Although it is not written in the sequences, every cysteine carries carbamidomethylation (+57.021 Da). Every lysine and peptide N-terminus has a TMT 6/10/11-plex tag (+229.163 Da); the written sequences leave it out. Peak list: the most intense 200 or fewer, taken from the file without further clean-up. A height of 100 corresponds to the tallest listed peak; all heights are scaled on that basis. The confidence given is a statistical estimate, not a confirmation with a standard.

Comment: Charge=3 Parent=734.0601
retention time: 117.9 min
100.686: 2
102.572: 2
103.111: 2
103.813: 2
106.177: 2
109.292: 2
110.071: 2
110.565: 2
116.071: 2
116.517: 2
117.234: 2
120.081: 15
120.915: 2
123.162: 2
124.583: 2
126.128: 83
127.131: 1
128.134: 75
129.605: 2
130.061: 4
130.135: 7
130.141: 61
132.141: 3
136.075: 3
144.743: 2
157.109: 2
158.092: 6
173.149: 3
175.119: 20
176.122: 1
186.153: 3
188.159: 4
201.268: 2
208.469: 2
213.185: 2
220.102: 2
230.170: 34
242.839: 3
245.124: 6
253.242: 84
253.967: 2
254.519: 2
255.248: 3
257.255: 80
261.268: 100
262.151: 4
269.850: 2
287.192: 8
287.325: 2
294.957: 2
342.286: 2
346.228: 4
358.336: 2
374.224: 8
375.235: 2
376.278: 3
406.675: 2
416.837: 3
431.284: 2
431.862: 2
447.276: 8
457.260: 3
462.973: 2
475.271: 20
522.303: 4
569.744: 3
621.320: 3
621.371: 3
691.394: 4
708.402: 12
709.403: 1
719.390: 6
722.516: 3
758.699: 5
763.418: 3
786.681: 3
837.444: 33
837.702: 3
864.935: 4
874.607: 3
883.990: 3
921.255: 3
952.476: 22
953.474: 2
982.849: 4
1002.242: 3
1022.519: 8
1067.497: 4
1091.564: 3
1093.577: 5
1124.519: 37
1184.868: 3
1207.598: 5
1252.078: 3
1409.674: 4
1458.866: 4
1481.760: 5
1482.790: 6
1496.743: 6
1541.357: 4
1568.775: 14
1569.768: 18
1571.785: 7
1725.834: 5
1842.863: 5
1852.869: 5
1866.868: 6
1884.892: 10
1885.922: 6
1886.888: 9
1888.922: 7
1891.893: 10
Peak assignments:
- y1+, 175.12
- y2+, 262.15
- y3+, 375.24
- y4+, 522.30
- y5+, 621.37
- y6+, 708.40
- y7+, 837.44
- y8+, 952.48
- y9+, 1067.50
- y10+, 1124.52
- b1+, 287.19
- b2+, 374.22
- b3+, 475.27
- b5+, 719.39
- y1-H2O+, 157.11
- y1-NH3+, 158.09
- y2-NH3+, 245.12
- b3-H2O+, 457.26
- a2+, 346.23
- a3+, 447.28
- a5+, 691.39
- imm(F), 120.08
- tag ion, 230.17
- tag reporter, 126.13
- tag reporter, 127.13
- tag reporter, 128.13
- tag reporter, 130.14
- tag reporter, 130.14
- y1+ 13C, 176.12
- y6+ 13C, 709.40
- y8+ 13C, 953.47
Top candidate: GSTPFKGDDESVFISR
Reliability: 0.99
Modified residues: only the fixed ones; Formula: C92[13C]8H156N22[15N]2O31; Calculated monoisotopic mass: 2199.1577 Da; Bonds covered: 14 of 15; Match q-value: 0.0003; Protein's organism: Mytilus galloprovincialis; Neutral mass: 2199.158 Da; Stretches of unproven order: P4-F5

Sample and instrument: Sample: Mytilus galloprovincialis. Sample details: run type: fraction series; material: gills; mixed conditions: control, solvent control (acetone) and TDCPP 10 µg/L at 7 and 28 days; extract: high pH reversed-phase peptide fraction; fraction: fraction 5. Digestion: trypsin. Spectra were acquired on LTQ Orbitrap Elite.